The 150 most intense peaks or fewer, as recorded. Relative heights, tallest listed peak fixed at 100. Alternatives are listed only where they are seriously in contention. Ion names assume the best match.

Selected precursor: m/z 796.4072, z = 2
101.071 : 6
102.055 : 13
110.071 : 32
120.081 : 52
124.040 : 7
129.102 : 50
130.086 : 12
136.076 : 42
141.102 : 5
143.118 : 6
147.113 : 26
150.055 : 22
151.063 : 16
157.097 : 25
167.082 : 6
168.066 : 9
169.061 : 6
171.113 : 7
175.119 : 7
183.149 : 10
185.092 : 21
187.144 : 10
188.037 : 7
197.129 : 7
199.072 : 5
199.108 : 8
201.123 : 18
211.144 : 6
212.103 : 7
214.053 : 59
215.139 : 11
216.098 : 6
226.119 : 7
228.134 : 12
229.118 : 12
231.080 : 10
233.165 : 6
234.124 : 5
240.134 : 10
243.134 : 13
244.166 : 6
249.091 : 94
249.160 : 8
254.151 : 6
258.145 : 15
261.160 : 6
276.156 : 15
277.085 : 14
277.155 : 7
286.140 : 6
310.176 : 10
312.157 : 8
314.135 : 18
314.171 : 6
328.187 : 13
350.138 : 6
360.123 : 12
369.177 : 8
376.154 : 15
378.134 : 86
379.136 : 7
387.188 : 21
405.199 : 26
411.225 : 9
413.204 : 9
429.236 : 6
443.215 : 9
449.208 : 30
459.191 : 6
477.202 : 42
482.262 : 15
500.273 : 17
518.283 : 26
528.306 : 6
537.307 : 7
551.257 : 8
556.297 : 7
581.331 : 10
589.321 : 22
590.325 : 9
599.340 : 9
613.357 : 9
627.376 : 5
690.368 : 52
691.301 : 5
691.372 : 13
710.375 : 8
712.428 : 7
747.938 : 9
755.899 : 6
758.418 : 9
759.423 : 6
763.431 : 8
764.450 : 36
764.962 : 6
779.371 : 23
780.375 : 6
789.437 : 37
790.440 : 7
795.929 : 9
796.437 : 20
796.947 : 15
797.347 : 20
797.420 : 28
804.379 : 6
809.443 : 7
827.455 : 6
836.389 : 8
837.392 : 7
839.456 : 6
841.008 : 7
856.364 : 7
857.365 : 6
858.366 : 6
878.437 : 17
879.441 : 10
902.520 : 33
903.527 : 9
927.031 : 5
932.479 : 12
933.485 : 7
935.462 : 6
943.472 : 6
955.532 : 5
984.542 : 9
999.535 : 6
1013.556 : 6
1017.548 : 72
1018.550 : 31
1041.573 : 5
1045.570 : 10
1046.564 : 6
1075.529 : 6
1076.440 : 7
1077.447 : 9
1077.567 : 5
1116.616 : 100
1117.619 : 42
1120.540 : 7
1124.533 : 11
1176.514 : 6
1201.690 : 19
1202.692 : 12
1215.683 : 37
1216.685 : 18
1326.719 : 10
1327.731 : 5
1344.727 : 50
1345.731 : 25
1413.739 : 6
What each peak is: nothing assigned
Candidate peptides: no confident match

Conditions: Source organism: Borreliella burgdorferi. Conditions of this sample: run type: fraction series; strain: B31-5A4; extract: total proteome, high pH reversed-phase fractionation; fraction: fraction 12.